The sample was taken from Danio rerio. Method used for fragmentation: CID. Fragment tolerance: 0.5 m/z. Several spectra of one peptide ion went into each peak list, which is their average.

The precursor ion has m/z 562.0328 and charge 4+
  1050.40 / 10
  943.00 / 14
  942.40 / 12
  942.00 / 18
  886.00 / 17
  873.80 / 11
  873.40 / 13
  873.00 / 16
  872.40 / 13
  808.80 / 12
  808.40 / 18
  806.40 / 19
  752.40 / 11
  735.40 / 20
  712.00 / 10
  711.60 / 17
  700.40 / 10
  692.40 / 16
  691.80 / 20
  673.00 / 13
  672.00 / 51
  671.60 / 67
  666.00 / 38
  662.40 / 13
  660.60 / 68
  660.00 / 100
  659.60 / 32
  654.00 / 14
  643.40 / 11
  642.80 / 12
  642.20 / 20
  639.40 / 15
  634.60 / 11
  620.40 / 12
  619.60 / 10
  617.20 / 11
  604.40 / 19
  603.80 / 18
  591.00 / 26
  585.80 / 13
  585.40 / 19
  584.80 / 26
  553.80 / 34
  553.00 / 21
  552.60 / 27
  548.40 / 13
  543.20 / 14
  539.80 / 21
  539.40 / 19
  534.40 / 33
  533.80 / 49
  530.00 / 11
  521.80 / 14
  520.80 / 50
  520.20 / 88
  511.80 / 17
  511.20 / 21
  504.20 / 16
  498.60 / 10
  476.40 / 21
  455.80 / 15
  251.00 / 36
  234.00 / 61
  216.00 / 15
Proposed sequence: LHQQIDKVDEERYDLESK
Match confidence: 99%
Alternative assignments: n/a
Modified residues: none
Molecular formula: C96H153N27O35
Monoisotopic mass: 2244.1022 Da
Matched intensity: 30%
Bonds covered: 10 of 17
Interpreted peaks:
* 234.00 = y2
* 591.00 = y5
* 520.20 = y8 2+
* 584.80 = y9 2+
* 642.20 = y10 2+
* 691.80 = y11 2+
* 251.00 = b2
* 620.40 = b5
* 735.40 = b6
* 539.40 = b9 2+
* 603.80 = b10 2+
* 942.00 = b15 2+
* 671.60 = b16 3+
* 216.00 = y2-H2O